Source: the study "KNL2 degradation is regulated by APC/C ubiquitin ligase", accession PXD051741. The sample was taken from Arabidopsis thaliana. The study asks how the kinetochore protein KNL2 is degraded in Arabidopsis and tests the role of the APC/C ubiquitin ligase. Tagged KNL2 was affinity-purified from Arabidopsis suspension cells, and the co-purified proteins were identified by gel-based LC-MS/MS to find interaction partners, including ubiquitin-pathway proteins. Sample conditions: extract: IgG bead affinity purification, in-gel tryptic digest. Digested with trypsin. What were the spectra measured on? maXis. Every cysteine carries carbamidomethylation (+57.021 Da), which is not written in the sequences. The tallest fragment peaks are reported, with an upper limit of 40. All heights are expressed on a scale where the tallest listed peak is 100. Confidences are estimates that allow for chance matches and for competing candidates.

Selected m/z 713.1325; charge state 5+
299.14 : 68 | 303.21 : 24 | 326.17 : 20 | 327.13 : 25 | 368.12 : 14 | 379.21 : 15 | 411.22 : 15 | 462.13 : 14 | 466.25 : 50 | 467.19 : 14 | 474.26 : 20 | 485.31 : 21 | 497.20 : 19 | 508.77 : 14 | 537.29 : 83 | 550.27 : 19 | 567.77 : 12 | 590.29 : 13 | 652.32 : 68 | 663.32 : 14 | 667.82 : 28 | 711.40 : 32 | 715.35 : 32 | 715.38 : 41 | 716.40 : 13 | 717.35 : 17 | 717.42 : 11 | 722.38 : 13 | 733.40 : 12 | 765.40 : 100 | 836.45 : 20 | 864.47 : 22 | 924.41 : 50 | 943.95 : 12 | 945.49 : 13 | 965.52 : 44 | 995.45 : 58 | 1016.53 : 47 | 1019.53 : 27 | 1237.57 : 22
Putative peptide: LQHAPSVPFQERPPDTETPEVDEDQEDGDKR
Confidence: 60%
Alternatives: other - 40%
Observed mass: 3560.626 Da
What each peak is: [(715.38, "b7-H2O"), (303.21, "y2"), (379.21, "b3"), (590.29, "y5"), (733.40, "b7")]